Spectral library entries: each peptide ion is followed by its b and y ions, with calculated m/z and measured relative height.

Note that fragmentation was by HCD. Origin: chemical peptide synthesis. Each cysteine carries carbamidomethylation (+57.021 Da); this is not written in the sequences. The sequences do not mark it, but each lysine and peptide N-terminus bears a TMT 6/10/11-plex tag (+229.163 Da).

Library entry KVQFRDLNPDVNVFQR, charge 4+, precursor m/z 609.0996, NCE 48
175.119 | 100 <y(1)>
294.218 | 18 <b(1)^2+>
303.178 | 22 <y(2)>
343.752 | 15 <b(2)^2+>
373.246 | 7 <b(5)^3+>
407.781 | 44 <b(3)^2+>
411.589 | 28 <b(6)^3+>
449.283 | 3 <b(7)^3+>
450.246 | 35 <y(3)>
481.315 | 13 <b(4)^2+>
487.298 | 21 <b(8)^3+>
519.649 | 9 <b(9)^3+>
549.314 | 18 <y(4)>
557.991 | 52 <b(10)^3+>
559.366 | 5 <b(5)^2+>
587.428 | 11 <b(1)>
591.014 | 2 <b(11)^3+>
616.879 | 15 <b(6)^2+>
663.357 | 29 <y(5)>
673.421 | 3 <b(7)^2+>
686.497 | 3 <b(2)>
730.443 | 23 <b(8)^2+>
762.426 | 35 <y(6)>
778.969 | 2 <b(9)^2+>
814.555 | 3 <b(3)>
836.483 | 22 <b(10)^2+>
877.453 | 8 <y(7)>
943.038 | 2 <b(12)^2+>
974.505 | 11 <y(8)>
1201.632 | 3 <y(10)>

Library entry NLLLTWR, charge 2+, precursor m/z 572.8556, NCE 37
175.119 | 100 <y(1)>
344.213 | 42 <b(1)>
361.198 | 13 <y(2)>
457.297 | 61 <b(2)>
462.246 | 11 <y(3)>
570.381 | 93 <b(3)>
575.330 | 16 <y(4)>
683.465 | 75 <b(4)>
688.414 | 21 <y(5)>
784.513 | 55 <b(5)>
801.498 | 22 <y(6)>

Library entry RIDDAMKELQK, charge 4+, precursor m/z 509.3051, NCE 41
193.639 | 13 <b(1)^2+>
250.181 | 2 <b(2)^2+>
307.695 | 100 <b(3)^2+>
365.208 | 83 <b(4)^2+>
376.276 | 48 <y(1)>
386.271 | 10 <b(1)>
400.727 | 10 <b(5)^2+>
430.253 | 5 <b(7)^3+>
466.247 | 6 <b(6)^2+>
473.267 | 25 <b(8)^3+>
474.279 | 2 <y(8)^3+>
499.355 | 2 <b(2)>
504.334 | 47 <y(2)>
510.962 | 6 <b(9)^3+>
552.363 | 14 <y(5)^2+>
553.648 | 5 <b(10)^3+>
614.382 | 10 <b(3)>
617.418 | 27 <y(3)>
617.883 | 11 <y(6)^2+>
644.876 | 7 <b(7)^2+>
653.402 | 30 <y(7)^2+>
709.397 | 15 <b(8)^2+>
710.915 | 14 <y(8)^2+>
729.409 | 25 <b(4)>
746.461 | 21 <y(4)>
765.939 | 5 <b(9)^2+>
768.429 | 2 <y(9)^2+>
800.446 | 7 <b(5)>
824.971 | 3 <y(10)^2+>
829.969 | 4 <b(10)^2+>
931.487 | 11 <b(6)>

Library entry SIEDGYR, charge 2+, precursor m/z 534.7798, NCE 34
175.119 | 34 <y(1)>
317.202 | 9 <b(1)>
338.182 | 2 <y(2)>
395.204 | 100 <y(3)>
430.286 | 7 <b(2)>
510.231 | 9 <y(4)>
559.329 | 10 <b(3)>
639.273 | 1 <y(5)>
674.356 | 35 <b(4)>
731.377 | 10 <b(5)>
752.357 | 2 <y(6)>
894.441 | 6 <b(6)>

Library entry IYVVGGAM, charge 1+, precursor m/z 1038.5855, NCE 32
335.138 | 1 <y(4)>
343.254 | 44 <b(1)>
434.207 | 2 <y(5)>
506.318 | 84 <b(2)>
605.386 | 100 <b(3)>
696.339 | 1 <y(7)>
704.454 | 55 <b(4)>
761.476 | 23 <b(5)>
818.497 | 24 <b(6)>
889.534 | 19 <b(7)>

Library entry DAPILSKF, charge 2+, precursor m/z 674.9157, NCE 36
345.197 | 100 <b(1)>
416.234 | 85 <b(2)>
467.302 | 3 <y(6)^2+>
513.287 | 19 <b(3)>
523.344 | 22 <y(2)>
592.376 | 37 <b(7)^2+>
610.376 | 54 <y(3)>
626.371 | 46 <b(4)>
723.460 | 49 <y(4)>
739.455 | 39 <b(5)>
826.487 | 16 <b(6)>
836.544 | 11 <y(5)>
933.597 | 99 <y(6)>
1004.634 | 51 <y(7)>

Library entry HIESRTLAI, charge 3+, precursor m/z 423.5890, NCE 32
132.102 | 47 <y(1)>
184.118 | 8 <b(1)^2+>
203.139 | 15 <y(2)>
305.182 | 7 <b(3)^2+>
367.229 | 98 <b(1)>
426.748 | 18 <b(5)^2+>
477.272 | 45 <b(6)^2+>
480.313 | 9 <b(2)>
533.814 | 100 <b(7)^2+>
569.333 | 100 <b(8)^2+>
573.372 | 3 <y(5)>
609.356 | 12 <b(3)>
660.404 | 27 <y(6)>
789.446 | 32 <y(7)>
902.531 | 5 <y(8)>

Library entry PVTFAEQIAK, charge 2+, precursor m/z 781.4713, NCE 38
327.223 | 8 <b(1)>
376.276 | 100 <y(1)>
426.291 | 85 <b(2)>
447.313 | 89 <y(2)>
527.339 | 69 <b(3)>
560.397 | 37 <y(3)>
674.407 | 48 <b(4)>
688.456 | 40 <y(4)>
745.445 | 43 <b(5)>
817.498 | 27 <y(5)>
874.487 | 47 <b(6)>
888.535 | 33 <y(6)>
1002.546 | 46 <b(7)>
1035.604 | 22 <y(7)>
1115.630 | 25 <b(8)>
1136.651 | 29 <y(8)>
1186.667 | 14 <b(9)>
1235.720 | 5 <y(9)>

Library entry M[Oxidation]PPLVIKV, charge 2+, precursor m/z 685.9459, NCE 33
377.206 | 100 <b(1)>
449.320 | 3 <y(6)^2+>
474.258 | 5 <b(2)>
475.344 | 16 <y(2)>
497.847 | 66 <y(7)^2+>
588.428 | 14 <y(3)>
627.406 | 12 <b(7)^2+>
684.395 | 3 <b(4)>
687.497 | 11 <y(4)>
783.464 | 4 <b(5)>
800.581 | 4 <y(5)>
897.633 | 14 <y(6)>
994.686 | 95 <y(7)>

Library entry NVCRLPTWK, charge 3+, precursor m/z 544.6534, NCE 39
344.213 | 36 <b(1)>
376.276 | 82 <y(1)>
380.210 | 99 <b(4)^2+>
436.752 | 12 <b(5)^2+>
443.282 | 61 <b(2)>
485.279 | 3 <b(6)^2+>
515.324 | 4 <y(6)^2+>
535.803 | 10 <b(7)^2+>
562.355 | 69 <y(2)>
595.339 | 9 <y(7)^2+>
603.312 | 20 <b(3)>
628.842 | 11 <b(8)^2+>
644.873 | 13 <y(8)^2+>
663.403 | 40 <y(3)>
760.456 | 100 <y(4)>
872.497 | 4 <b(5)>
873.540 | 18 <y(5)>

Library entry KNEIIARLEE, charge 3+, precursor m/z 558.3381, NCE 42
148.060 | 11 <y(1)>
277.103 | 3 <y(2)>
294.218 | 12 <b(1)^2+>
351.239 | 14 <b(2)^2+>
390.187 | 2 <y(3)>
415.760 | 100 <b(3)^2+>
472.302 | 82 <b(4)^2+>
528.845 | 50 <b(5)^2+>
546.288 | 4 <y(4)>
564.363 | 31 <b(6)^2+>
587.428 | 3 <b(1)>
617.325 | 12 <y(5)>
730.409 | 17 <y(6)>
830.514 | 4 <b(3)>
843.493 | 17 <y(7)>
943.598 | 4 <b(4)>
972.536 | 6 <y(8)>
1056.682 | 1 <b(5)>
1086.579 | 10 <y(9)>

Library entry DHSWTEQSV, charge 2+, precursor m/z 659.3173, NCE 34
118.086 | 34 <y(1)>
205.118 | 52 <y(2)>
333.177 | 12 <y(3)>
345.197 | 69 <b(1)>
378.187 | 66 <b(4)^2+>
428.711 | 49 <b(5)^2+>
462.219 | 4 <y(4)>
482.256 | 75 <b(2)>
493.232 | 48 <b(6)^2+>
557.262 | 22 <b(7)^2+>
569.288 | 100 <b(3)>
600.778 | 6 <b(8)^2+>
755.367 | 34 <b(4)>
856.415 | 22 <b(5)>
985.458 | 30 <b(6)>
1113.516 | 4 <b(7)>

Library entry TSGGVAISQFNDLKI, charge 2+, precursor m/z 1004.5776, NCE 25
331.218 | 12 <b(1)>
418.250 | 8 <b(2)>
475.271 | 6 <b(3)>
489.360 | 19 <y(2)>
602.444 | 85 <y(3)>
631.361 | 28 <b(5)>
702.398 | 26 <b(6)>
717.471 | 10 <y(4)>
815.482 | 51 <b(7)>
831.514 | 12 <y(5)>
939.030 | 100 <b(14)^2+>
978.582 | 10 <y(6)>
1106.641 | 9 <y(7)>
1193.673 | 34 <y(8)>
1377.794 | 20 <y(10)>
1406.711 | 24 <b(12)>